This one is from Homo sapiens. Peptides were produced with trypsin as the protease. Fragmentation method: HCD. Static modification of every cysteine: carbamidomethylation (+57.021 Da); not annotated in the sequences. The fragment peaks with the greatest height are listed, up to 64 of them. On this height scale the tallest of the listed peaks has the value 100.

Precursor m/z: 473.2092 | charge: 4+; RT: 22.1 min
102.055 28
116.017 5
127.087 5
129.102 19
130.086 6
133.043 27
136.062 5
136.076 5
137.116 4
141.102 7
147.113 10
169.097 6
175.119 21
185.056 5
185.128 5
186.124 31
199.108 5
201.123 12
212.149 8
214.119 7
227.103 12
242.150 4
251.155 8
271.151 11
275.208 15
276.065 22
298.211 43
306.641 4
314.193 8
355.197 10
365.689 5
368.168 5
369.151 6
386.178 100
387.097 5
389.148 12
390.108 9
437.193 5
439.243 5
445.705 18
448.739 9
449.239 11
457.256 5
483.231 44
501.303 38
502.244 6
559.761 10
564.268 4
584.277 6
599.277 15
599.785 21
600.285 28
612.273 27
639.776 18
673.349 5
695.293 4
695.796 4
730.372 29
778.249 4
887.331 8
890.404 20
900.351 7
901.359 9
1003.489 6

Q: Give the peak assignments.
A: y1 (147.11), y2 (275.21), y4 (501.30), y4^2+ (251.16), y6 (673.35), y7 (730.37), y7^2+ (365.69), y8 (890.40), y8^2+ (445.71), y9 (1003.49), y9^2+ (502.24), y10^2+ (559.76), y11^2+ (639.78), b2 (271.15), b3 (386.18), b4 (483.23), b5 (612.27), b5^2+ (306.64), b7 (887.33), y1-18 (129.10), y1-17 (130.09), y4-18^2+ (242.15), y8-17^2+ (437.19), y12-18^2+ (695.29), b3-18 (368.17), b3-17 (369.15), a5 (584.28), int(PE-28) (199.11), int(PE) (227.10), int(CD) (276.07), int(PEK) (355.20), int(CDL) (389.15), int(CGGD) (390.11), immonium E (102.06), immonium C(cam) (133.04), y12-18^2+ 13C (695.80)

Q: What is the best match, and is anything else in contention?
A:
1. RNDPECDLCGGDPEKK (0.99)

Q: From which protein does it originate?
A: E3 ubiquitin-protein ligase UHRF2 (UHRF2, Q96PU4), residues 326 to 341.

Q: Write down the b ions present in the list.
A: b2, b3, b4, b5 and b7.

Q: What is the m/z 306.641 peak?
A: The annotation at m/z 306.641 is b5^2+, which stands for the first 5 residues (RNDPE), charge 2+.

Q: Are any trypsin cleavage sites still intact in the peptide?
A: Yes, 2: after R1 and K15.